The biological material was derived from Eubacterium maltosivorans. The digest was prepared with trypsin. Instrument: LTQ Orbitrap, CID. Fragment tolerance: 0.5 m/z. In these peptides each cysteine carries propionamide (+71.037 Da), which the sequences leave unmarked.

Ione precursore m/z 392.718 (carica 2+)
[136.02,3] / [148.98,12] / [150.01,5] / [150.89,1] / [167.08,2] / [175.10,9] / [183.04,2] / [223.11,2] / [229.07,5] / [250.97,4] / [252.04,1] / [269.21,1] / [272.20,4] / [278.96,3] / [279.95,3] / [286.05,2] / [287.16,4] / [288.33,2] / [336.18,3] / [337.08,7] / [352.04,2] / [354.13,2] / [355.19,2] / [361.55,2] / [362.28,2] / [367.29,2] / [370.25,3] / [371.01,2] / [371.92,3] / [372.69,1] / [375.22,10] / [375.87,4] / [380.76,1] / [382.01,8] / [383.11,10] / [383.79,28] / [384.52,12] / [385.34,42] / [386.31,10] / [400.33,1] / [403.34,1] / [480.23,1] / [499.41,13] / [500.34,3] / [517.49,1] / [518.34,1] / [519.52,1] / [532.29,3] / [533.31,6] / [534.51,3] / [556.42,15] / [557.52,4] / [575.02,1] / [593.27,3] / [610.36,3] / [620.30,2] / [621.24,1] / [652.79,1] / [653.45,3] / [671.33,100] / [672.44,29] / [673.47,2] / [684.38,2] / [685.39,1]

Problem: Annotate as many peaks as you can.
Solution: 175.10 y1 +R; 385.34 y3 +PI; 499.41 y4 +N; 556.42 y5 +G; 671.33 y6 +D; 336.18 y6^2; 229.07 b2 +ID; 610.36 b6; 653.45 y6-H2O; 382.01 b4-H2O; 383.11 b4-NH3; 593.27 b6-NH3; 383.79 p-H2O^2; 386.31 y3 isotope; 500.34 y4 isotope; 557.52 y5 isotope; 672.44 y6 isotope

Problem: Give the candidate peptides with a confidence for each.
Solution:
- IDGNPIR	secure

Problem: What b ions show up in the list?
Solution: b2 and b6.

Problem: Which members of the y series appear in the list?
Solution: y1, y3, y4, y5 and y6.